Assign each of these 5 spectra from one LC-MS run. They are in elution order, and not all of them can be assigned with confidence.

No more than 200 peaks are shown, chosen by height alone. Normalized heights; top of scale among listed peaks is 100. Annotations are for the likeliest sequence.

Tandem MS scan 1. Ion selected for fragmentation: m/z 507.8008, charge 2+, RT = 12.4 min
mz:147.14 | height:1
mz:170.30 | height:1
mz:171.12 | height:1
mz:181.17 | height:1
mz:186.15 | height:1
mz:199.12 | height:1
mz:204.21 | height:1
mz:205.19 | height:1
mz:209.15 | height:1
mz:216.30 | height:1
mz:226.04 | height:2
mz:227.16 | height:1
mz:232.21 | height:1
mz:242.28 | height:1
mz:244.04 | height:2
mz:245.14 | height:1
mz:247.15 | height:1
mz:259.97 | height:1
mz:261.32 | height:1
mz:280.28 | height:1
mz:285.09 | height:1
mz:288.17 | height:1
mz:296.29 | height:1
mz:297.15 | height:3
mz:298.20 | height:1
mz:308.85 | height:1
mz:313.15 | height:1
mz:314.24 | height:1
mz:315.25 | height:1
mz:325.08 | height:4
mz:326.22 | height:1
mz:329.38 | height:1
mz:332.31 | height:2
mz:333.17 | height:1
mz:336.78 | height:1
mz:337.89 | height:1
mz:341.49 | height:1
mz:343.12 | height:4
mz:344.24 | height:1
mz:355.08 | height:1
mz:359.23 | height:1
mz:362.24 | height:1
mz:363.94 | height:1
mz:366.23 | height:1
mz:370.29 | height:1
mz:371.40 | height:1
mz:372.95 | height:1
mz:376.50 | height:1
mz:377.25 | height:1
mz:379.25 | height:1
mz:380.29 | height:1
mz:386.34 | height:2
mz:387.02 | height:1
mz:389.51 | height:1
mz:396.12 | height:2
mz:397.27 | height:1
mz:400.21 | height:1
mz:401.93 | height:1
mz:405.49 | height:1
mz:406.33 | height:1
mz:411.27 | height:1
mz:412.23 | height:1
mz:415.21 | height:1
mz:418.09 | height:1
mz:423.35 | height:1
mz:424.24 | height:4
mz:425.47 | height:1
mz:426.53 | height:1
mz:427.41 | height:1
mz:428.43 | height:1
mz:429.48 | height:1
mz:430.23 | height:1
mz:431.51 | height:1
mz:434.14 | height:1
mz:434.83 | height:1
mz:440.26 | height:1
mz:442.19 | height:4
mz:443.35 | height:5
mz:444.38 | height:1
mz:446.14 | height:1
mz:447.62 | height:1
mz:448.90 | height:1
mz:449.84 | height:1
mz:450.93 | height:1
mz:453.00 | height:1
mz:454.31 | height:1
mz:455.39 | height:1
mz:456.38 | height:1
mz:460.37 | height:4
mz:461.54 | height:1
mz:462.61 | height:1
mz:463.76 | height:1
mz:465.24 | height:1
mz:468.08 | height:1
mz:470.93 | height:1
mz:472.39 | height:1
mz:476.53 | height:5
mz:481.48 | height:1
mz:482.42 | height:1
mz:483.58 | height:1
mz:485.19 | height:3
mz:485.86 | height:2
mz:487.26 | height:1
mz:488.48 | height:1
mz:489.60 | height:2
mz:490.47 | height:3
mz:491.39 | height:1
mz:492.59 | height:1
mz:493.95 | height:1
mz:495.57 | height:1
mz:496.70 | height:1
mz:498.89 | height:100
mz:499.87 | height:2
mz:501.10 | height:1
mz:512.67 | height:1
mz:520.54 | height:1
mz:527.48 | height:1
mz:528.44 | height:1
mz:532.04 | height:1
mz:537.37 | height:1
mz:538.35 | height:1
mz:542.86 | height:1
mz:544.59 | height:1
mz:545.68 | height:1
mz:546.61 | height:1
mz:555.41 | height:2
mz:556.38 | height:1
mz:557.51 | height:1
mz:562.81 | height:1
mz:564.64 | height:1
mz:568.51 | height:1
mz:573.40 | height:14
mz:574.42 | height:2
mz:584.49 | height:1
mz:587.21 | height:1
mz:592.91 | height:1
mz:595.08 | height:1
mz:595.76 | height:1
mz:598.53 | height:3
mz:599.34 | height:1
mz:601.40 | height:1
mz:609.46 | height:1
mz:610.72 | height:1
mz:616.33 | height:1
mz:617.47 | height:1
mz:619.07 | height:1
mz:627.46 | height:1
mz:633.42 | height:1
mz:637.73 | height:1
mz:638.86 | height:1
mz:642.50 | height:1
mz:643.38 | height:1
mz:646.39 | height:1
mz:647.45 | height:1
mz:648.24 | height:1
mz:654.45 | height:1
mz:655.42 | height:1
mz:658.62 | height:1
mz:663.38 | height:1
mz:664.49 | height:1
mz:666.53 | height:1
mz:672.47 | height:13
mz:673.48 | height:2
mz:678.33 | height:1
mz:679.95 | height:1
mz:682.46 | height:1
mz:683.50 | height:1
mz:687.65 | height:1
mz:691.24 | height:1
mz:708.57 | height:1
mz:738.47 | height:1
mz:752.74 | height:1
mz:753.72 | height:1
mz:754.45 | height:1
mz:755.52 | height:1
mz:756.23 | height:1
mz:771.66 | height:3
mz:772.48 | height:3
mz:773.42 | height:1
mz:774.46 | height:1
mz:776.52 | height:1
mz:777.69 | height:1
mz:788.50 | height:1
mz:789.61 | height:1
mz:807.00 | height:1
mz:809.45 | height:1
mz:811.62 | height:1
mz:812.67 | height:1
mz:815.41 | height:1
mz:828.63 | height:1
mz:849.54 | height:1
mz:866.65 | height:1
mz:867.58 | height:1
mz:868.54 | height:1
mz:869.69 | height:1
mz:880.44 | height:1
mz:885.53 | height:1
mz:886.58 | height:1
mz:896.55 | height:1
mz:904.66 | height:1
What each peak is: 332.31 [y2]; 460.37 [y3]; 573.40 [y4]; 672.47 [y5]; 771.66 [y6]; 386.34 [y6^2+]; 244.04 [b2]; 343.12 [b3]; 442.19 [b4]; 226.04 [b2-H2O]; 325.08 [b3-H2O]; 424.24 [b4-H2O]; 498.89 [precursor-H2O^2+]; 461.54 [y3 13C]; 574.42 [y4 13C]; 673.48 [y5 13C]
Candidates, best first:
* ENVVLQK[Carbamidomethyl]K (more likely than not)

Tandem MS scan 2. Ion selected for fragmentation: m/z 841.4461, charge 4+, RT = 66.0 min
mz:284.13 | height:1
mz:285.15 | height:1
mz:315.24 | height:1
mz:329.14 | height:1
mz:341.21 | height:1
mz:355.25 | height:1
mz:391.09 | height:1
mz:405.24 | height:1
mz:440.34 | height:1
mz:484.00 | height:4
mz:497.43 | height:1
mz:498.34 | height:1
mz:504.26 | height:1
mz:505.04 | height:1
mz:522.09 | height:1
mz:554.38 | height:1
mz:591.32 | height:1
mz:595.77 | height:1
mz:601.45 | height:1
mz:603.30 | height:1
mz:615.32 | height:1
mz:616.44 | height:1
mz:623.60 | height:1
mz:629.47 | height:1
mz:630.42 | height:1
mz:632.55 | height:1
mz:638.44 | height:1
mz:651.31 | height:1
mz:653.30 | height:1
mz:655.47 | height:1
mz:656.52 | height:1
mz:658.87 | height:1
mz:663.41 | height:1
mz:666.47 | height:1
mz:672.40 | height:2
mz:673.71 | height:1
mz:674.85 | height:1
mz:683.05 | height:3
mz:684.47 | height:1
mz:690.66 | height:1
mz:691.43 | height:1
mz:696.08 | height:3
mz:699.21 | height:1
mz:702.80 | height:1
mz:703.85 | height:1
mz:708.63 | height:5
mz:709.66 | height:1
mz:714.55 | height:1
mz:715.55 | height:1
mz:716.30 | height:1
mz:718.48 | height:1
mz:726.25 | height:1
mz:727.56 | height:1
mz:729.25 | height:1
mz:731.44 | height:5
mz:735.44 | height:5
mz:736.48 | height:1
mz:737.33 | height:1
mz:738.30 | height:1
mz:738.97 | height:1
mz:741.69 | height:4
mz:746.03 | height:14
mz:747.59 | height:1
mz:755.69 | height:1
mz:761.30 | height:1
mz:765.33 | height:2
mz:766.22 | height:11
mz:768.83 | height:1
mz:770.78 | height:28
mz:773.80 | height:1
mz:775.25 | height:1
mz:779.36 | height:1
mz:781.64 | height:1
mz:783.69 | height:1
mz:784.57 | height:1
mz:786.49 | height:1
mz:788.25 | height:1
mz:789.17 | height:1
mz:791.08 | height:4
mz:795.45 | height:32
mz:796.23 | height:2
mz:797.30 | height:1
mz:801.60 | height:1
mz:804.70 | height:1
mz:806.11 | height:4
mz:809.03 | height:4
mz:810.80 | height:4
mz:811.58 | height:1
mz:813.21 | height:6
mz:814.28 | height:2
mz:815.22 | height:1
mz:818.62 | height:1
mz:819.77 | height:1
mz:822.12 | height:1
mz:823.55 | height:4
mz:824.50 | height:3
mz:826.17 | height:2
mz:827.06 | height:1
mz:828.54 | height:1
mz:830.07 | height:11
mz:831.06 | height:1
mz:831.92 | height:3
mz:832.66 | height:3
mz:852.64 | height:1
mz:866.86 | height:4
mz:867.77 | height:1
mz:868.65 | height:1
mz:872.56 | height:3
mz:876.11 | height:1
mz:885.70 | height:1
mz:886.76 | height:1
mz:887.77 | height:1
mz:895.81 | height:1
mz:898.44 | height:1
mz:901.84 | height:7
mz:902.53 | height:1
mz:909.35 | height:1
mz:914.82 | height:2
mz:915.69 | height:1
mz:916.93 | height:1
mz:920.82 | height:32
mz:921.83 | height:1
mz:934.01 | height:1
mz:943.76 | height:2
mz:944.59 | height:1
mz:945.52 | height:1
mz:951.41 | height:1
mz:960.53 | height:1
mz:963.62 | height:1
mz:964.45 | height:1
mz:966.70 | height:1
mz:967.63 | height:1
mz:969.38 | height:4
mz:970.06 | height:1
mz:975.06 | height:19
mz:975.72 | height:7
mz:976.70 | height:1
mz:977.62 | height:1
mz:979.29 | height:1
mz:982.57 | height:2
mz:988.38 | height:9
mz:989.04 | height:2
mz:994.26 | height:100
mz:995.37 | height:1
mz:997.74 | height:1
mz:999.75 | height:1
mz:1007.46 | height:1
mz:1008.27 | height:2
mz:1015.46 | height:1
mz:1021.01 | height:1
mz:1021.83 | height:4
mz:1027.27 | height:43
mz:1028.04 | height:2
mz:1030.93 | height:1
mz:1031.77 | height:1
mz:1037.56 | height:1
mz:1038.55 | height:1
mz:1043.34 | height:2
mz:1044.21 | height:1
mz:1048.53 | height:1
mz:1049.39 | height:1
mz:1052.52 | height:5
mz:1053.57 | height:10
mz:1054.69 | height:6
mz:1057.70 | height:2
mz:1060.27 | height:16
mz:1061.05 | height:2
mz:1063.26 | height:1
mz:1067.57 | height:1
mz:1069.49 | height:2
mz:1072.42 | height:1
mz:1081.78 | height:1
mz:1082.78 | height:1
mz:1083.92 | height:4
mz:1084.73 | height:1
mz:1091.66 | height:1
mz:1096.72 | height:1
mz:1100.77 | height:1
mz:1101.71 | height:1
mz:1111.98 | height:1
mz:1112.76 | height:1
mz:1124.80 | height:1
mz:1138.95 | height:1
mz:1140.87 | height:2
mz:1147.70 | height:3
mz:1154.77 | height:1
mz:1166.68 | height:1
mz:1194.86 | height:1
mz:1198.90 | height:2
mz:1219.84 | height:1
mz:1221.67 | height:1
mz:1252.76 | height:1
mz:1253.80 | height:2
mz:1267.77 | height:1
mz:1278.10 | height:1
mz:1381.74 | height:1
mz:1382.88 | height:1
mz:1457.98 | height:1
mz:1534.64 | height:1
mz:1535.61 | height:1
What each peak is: 484.00 [y9^2+]; 708.63 [y13^2+]; 766.22 [y14^2+]; 1147.70 [y21^2+]; 920.82 [y26^3+]; 994.26 [y28^3+]; 1027.27 [y29^3+]; 988.38 [y28-H2O^3+]; 1052.52 [b11-NH3]; 830.07 [y15^2+ or y23^3+]; 1060.27 [b21^2+ or y30^3+]
Candidates, best first:
* IAVVGYGSQGHAHAQN[Deamidated]LKDNGYDVVIGIRPGR (less likely)
* IAVVGYGSQGHAHAQNLKDNGYDVVIGIRPGR as its M+1 isotope (less likely)
* IAVVGYGSQGHAHAQNLKDN[Deamidated]GYDVVIGIRPGR (less likely)
* IAVVGYGSQGHAHAQ[Deamidated]NLKDNGYDVVIGIRPGR (less likely)
Either deamidation, or the instrument picked a heavier isotope.
Taxon: Staphylococcus aureus

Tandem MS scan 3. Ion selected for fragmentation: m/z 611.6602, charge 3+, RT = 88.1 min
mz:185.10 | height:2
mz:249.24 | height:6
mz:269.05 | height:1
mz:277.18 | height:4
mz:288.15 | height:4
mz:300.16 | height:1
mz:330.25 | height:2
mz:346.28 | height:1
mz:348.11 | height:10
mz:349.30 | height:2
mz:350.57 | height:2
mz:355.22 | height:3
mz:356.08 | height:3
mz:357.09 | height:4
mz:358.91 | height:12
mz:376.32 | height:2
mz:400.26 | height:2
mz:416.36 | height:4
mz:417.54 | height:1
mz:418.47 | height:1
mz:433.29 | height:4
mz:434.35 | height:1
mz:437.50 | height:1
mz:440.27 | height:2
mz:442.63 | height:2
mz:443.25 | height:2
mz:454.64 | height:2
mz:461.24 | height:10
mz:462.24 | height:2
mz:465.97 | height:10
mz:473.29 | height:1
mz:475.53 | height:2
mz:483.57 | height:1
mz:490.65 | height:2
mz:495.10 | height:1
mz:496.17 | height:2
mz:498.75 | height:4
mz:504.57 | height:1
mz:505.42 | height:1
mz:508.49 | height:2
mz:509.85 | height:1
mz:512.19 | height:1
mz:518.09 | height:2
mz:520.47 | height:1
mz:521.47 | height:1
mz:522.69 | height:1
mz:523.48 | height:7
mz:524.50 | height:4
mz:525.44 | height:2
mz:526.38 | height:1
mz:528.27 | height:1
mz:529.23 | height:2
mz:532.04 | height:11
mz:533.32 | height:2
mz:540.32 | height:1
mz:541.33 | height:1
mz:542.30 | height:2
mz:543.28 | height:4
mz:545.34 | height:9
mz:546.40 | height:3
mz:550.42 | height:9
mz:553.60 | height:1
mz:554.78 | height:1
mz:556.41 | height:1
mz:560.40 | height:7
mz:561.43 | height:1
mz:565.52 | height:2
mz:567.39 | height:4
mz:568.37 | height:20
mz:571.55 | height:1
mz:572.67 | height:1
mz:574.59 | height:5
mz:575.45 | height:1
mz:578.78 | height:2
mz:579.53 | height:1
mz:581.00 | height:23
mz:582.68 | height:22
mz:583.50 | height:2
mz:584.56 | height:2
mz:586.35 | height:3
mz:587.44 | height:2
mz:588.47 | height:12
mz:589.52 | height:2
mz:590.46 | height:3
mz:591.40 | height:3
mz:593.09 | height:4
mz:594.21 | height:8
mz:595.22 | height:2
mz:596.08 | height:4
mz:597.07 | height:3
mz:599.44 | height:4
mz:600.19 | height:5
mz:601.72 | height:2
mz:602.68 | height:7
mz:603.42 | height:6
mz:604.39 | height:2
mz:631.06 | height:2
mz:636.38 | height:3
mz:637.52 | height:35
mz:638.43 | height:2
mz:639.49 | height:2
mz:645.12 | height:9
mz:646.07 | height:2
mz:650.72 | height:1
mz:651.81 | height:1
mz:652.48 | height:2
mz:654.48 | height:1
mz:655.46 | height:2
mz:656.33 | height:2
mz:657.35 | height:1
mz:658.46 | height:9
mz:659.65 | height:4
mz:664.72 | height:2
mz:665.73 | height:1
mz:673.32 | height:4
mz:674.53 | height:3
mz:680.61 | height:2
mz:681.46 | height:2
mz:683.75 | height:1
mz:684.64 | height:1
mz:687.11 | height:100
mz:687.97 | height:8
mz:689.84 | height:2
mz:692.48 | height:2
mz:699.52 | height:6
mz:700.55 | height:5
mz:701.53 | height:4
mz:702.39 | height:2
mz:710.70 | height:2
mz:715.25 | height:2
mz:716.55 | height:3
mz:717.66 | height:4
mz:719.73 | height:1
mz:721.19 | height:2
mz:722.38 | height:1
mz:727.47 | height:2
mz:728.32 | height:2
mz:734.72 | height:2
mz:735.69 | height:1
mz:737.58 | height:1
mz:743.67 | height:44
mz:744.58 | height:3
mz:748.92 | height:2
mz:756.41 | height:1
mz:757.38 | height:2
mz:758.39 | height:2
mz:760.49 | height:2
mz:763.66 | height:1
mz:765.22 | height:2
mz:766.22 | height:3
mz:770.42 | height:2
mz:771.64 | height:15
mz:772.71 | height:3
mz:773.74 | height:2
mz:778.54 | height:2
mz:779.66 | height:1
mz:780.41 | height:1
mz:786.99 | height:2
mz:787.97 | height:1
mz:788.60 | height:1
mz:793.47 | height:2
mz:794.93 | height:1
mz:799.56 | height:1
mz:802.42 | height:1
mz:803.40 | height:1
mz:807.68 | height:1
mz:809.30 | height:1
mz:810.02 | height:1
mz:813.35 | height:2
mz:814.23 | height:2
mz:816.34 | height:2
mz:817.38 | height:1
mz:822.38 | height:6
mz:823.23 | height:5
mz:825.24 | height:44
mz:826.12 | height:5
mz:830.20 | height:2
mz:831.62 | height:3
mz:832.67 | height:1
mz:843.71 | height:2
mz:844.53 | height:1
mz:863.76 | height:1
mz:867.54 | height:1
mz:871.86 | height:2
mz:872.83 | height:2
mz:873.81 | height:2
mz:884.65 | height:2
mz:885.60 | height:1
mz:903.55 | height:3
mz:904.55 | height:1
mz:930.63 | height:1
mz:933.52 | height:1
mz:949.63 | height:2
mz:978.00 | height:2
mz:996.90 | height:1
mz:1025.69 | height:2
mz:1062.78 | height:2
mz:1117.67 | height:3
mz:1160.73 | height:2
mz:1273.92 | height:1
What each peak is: 603.42 [y5]; 716.55 [y6]; 358.91 [y6^2+]; 465.97 [y8^2+]; 523.48 [y9^2+]; 581.00 [y10^2+]; 637.52 [y11^2+]; 687.11 [y12^2+]; 743.67 [y13^2+]; 825.24 [y14^2+]; 582.68 [y15^3+]; 348.11 [b3]; 461.24 [b4]; 560.40 [b5]; 673.32 [b6]; 903.55 [b8]; 1117.67 [b10]; 542.30 [b5-H2O]; 550.42 [b10-H2O^2+ or y14^3+]; 462.24 [b4 13C]; 561.43 [b5 13C]; 604.39 [y5 13C]; 904.55 [b8 13C]
Candidates, best first:
* SPYIVLDDVDIK[Carbamidomethyl]EAAK (about even)
* SPYIVLDDVDIKE[Carbamidomethyl]AAK (less likely)
Same sequence; the site is what is uncertain.

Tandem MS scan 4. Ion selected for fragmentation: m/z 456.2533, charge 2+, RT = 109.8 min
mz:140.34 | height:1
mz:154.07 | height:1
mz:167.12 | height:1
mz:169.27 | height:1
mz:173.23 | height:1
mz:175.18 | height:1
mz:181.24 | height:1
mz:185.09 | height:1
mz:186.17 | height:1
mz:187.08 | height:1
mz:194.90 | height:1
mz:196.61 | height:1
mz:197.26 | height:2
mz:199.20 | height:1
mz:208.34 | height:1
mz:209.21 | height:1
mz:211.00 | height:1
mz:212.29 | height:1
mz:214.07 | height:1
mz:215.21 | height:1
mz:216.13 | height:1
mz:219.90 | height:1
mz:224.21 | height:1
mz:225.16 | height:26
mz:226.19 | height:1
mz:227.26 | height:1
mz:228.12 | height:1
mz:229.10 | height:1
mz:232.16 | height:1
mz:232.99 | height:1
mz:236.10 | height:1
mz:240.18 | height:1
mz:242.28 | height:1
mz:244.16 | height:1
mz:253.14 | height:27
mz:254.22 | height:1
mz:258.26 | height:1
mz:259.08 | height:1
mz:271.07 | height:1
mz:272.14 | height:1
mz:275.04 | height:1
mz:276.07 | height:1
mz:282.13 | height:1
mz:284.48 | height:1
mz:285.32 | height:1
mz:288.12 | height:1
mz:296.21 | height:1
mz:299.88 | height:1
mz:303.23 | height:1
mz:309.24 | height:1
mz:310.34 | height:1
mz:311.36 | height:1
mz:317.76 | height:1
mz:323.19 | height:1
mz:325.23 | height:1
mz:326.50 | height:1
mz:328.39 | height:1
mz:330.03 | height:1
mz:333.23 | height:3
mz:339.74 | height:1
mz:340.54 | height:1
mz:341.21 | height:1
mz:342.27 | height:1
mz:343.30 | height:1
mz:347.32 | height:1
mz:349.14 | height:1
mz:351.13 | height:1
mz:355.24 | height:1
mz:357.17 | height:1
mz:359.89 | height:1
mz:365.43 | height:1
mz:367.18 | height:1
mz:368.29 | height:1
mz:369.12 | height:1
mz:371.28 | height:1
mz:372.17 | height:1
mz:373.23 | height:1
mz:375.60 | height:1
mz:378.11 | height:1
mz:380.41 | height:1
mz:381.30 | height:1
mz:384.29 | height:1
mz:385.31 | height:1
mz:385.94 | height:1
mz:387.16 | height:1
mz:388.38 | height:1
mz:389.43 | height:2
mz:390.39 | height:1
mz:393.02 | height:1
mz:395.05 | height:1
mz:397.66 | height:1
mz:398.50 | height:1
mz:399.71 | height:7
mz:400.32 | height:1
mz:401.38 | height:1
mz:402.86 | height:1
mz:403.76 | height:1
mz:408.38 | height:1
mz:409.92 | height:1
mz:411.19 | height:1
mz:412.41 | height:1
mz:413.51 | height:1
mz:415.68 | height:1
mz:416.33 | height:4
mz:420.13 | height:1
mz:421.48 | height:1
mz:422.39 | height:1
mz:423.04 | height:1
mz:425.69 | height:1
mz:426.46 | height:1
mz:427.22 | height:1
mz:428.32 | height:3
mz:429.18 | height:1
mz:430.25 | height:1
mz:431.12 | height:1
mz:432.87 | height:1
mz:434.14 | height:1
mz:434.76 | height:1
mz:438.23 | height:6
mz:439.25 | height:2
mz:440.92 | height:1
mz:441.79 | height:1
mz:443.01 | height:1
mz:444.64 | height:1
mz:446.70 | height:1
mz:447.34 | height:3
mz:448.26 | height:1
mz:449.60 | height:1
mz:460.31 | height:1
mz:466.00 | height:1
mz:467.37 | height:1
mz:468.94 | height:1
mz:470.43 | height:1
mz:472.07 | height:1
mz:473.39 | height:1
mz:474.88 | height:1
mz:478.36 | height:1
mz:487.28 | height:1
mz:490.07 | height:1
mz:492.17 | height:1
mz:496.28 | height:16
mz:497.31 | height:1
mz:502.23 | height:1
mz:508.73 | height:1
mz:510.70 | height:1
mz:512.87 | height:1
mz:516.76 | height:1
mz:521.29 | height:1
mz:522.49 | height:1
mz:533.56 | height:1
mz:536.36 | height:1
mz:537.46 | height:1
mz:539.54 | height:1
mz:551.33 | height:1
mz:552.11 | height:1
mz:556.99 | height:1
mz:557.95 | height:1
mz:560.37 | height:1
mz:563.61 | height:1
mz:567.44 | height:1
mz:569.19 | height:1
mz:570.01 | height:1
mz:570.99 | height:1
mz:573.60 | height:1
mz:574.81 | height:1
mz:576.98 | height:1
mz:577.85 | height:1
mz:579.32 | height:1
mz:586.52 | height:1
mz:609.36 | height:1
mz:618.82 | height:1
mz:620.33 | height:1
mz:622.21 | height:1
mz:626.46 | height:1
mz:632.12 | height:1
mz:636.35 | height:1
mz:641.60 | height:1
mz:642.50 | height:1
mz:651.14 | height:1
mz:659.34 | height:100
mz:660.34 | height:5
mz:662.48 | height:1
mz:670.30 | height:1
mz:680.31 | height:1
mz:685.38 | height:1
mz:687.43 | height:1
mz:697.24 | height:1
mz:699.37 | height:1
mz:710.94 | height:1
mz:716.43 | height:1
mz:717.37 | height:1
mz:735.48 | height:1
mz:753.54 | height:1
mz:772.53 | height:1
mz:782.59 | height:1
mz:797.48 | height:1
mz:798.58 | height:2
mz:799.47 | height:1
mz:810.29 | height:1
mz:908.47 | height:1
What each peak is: -
Candidates, best first: unidentified

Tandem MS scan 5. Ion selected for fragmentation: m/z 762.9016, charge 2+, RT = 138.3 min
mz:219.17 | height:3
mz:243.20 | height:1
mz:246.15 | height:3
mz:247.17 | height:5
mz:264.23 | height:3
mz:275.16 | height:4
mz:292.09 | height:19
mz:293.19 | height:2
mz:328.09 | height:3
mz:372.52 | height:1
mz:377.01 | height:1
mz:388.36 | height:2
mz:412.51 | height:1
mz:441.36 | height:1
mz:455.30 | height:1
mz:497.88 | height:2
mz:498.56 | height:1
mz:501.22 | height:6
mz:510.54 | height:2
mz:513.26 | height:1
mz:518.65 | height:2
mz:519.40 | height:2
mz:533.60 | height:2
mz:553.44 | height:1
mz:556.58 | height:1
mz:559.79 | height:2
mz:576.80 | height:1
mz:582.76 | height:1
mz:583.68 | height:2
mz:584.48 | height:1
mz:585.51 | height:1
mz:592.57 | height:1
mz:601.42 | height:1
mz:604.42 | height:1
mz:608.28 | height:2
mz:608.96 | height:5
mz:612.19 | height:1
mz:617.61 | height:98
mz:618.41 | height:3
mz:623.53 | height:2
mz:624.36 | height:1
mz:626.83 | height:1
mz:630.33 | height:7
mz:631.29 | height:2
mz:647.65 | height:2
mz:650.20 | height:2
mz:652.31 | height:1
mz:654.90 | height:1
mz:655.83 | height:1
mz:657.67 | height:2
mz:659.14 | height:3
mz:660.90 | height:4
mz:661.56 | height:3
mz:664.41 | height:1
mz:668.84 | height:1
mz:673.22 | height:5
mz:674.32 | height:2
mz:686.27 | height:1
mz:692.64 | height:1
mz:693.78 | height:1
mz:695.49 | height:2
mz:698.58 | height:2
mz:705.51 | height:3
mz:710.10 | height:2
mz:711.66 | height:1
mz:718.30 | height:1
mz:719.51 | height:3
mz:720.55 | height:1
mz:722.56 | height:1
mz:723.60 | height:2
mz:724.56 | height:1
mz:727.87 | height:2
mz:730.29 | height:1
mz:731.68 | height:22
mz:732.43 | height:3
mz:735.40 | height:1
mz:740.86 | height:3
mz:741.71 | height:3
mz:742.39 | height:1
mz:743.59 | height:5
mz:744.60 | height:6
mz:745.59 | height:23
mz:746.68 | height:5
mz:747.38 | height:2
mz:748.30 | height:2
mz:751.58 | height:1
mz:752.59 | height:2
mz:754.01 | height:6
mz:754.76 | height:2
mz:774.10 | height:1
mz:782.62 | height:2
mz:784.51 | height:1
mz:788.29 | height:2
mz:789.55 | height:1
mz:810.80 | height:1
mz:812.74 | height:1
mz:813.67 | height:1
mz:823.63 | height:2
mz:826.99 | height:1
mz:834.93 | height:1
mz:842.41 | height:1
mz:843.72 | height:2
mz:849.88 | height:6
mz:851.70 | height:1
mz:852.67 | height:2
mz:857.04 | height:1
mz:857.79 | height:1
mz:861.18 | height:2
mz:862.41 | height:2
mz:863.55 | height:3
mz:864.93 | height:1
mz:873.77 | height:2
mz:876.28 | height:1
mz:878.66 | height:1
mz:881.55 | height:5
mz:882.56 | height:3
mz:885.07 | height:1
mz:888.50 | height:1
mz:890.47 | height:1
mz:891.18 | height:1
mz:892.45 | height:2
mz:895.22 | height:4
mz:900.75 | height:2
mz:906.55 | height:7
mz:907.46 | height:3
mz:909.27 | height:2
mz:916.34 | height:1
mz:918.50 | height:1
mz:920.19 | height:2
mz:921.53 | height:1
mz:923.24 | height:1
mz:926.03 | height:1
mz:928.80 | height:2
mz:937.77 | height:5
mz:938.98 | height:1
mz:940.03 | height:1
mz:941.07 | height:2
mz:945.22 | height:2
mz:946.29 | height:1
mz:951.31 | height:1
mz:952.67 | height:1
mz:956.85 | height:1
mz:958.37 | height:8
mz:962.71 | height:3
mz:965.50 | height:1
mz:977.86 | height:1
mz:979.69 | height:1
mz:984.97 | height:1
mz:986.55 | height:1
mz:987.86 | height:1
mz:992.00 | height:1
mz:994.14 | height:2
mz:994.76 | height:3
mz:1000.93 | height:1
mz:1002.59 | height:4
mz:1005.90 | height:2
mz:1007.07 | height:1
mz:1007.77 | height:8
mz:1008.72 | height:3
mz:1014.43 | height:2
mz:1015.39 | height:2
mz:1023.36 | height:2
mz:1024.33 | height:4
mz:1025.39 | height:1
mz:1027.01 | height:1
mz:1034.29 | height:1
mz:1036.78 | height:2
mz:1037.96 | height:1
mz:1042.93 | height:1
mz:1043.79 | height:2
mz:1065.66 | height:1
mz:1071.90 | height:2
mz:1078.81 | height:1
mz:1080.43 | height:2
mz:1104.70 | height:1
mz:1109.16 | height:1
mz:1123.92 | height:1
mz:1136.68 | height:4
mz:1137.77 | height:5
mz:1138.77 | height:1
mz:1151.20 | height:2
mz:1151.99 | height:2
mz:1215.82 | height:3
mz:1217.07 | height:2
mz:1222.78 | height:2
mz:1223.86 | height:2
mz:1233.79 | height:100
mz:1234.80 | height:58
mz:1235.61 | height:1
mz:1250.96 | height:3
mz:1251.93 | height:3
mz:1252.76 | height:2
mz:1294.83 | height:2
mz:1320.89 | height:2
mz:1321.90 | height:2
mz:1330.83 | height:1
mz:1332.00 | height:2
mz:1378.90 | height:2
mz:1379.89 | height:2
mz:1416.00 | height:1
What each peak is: 275.16 [y2]; 388.36 [y3]; 630.33 [y5]; 743.59 [y6]; 906.55 [y7]; 1136.68 [y9]; 1233.79 [y10]; 617.61 [y10^2+]; 292.09 [b2]; 1024.33 [b8]; 264.23 [a2]; 631.29 [y5 13C]; 907.46 [y7 13C]; 1025.39 [b8 13C]; 1234.80 [y10 13C]
Candidates, best first:
* [Carbamidomethyl]-FSPETYLELLQK (highly likely)
Modifications: carbamidomethylation on the N-terminus | Theoretical neutral mass: 1523.7872 Da | Mass error: +1.0 ppm | Taxon: Staphylococcus aureus

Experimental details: Organism of origin: Staphylococcus aureus subsp. aureus str. Newman. The sample: strain: Newman; material: cells; medium: chemically defined medium without methionine; treatment: methionine addition after methionine deprivation; dose: 10 mM methionine; time: 240 min after methionine addition; method: Orbitrap Elite, label-free. The peptides result from digestion with trypsin. The fragments were produced by CID. Fragments were measured at unit resolution, so match them within 0.5 m/z.